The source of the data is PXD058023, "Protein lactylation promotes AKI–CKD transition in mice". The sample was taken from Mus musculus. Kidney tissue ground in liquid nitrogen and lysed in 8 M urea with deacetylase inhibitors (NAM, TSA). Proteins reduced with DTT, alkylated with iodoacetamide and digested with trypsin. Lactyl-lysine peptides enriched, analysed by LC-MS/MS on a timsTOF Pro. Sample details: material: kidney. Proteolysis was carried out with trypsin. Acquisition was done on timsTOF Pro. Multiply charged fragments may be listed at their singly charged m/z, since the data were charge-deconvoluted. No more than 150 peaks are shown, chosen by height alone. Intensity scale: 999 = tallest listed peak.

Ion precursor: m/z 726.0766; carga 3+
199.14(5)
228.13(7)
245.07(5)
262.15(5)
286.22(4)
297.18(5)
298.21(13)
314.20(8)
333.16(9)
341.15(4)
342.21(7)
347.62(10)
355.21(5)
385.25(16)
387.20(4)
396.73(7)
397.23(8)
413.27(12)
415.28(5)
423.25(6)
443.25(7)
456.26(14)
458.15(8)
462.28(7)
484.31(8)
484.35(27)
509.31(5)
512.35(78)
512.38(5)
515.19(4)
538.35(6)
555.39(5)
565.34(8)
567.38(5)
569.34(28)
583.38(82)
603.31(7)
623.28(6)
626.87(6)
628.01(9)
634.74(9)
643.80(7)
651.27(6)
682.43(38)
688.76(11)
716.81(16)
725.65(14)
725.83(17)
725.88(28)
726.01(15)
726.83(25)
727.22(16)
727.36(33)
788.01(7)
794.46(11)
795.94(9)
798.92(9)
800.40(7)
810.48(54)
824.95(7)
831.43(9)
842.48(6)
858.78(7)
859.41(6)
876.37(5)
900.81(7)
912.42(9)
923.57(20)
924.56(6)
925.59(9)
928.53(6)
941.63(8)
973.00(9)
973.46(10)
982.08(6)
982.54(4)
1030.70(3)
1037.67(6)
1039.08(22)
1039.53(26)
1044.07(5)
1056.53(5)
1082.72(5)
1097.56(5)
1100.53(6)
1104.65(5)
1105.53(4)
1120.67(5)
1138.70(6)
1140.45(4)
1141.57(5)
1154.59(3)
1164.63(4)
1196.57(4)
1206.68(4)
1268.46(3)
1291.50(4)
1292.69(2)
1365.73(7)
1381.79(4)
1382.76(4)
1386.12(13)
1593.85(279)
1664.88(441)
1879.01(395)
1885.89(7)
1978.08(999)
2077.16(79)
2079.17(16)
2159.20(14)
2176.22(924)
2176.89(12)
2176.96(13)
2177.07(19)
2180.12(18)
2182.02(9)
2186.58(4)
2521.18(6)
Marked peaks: y17+ 1978.08; prec+ 2176.22; y15+ 1664.88; y16+ 1879.01; y14+ 1593.85; b5+ 583.38; y18+ 2077.16; b4+ 512.35; y7+ 810.48; y6+ 682.43; y5+ 569.34; a4+ 484.35; b9+ 1039.53; y18++ 1039.08; y8+ 923.57; int. VK[+86.0368]A 385.25; y4+ 456.26; b3+ 298.21; b14-NH3++ 795.94; y7-NH3++ 397.23; y8++ 462.28; int. DTLI 443.25; y11++ 626.87; y3+ 355.21; b2+ 199.14; y10-NH3+ 1120.67; a5+ 555.39; y12+ 1381.79
Top hit: VVVK[+86.0368]APDEDTLIQLLTHAK
P(correct): 0.90
Error: -3.3 ppm; Matched intensity: 83%; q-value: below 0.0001; Protein match: Peptidyl-tRNA hydrolase 2, mitochondrial (Ptrh2, Q8R2Y8); Species: Mus musculus; Measured neutral mass: 2175.208 Da